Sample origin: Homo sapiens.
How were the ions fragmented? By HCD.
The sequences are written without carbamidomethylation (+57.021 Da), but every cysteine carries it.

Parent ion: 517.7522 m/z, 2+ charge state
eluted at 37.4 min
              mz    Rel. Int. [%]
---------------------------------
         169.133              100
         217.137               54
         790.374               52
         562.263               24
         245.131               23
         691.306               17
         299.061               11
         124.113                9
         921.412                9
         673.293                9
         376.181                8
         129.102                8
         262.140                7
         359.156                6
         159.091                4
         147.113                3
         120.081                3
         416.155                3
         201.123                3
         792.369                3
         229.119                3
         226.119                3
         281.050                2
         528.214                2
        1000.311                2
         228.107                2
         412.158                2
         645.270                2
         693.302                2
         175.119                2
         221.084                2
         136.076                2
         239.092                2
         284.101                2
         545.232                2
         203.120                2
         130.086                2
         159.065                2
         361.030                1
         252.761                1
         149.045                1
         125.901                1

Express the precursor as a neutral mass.
Applying (m/z − 1.00728) × 2 yields 1033.490 Da.

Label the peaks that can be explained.
147.113 = y1 | 262.140 = y2 | 376.181 = y3 | 562.263 = y4 | 691.306 = y5 | 790.374 = y6 | 921.412 = y7 | 245.131 = b2 | 129.102 = y1-H2O | 130.086 = y1-NH3 | 359.156 = y3-NH3 | 545.232 = y4-NH3 | 673.293 = y5-H2O | 217.137 = a2 | 201.123 = int VE-CO | 229.119 = int VE | 416.155 = int WND | 159.091 = imm. W

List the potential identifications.
LMVEWNDK
Est. probability: 0.99